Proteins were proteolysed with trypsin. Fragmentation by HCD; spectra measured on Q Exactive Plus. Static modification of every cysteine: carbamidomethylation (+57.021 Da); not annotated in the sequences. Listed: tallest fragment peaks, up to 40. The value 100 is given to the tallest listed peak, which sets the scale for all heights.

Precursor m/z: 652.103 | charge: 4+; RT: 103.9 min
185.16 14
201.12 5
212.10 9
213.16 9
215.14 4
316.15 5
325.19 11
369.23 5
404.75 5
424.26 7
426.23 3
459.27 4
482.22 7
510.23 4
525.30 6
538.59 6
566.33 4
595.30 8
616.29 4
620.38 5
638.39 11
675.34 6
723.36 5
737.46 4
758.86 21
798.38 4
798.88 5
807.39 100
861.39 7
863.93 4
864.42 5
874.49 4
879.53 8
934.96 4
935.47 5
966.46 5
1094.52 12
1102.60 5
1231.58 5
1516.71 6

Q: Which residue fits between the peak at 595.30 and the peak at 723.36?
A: The gap amounts to 128.06; the matching residue is glutamine (Q) at residue mass 128.06.

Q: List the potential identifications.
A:
1. VLTPNLVAALPPSTHGAGWQLFCR - 99%

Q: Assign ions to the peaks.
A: a2 at 185.16; int PN at 212.10; b2 at 213.16; int LT at 215.14; int PNL at 325.19; int PNLV at 424.26; int LTPN at 426.23; y3 at 482.22; b5 at 525.30; y14+++ at 538.59; int PNLVAA at 566.33; y4 at 595.30; y10++ at 616.29; b6-H2O at 620.38; b6 at 638.39; y5 at 723.36; b7 at 737.46; y13++ at 758.86; y14-H2O++ at 798.38; y14-NH3++ at 798.88; y14++ at 807.39; y15++ at 863.93; y15++ iso1 at 864.42; b9 at 879.53; y17++ at 934.96; y17++ iso1 at 935.47; y7 at 966.46; y9 at 1094.52; y10 at 1231.58; y13 at 1516.71

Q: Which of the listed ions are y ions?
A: y3, y4, y5, y7, y9, y10, y13, y14, y15 and y17.

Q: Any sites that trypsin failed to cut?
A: No missed sites.

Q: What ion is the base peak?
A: It is y14++ at m/z 807.39: the last 14 residues (PPSTHGAGWQLFCR), charge 2+.

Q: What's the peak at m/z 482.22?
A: The ion at m/z 482.22 is y3, corresponding to the last 3 residues (FCR), charge 1+.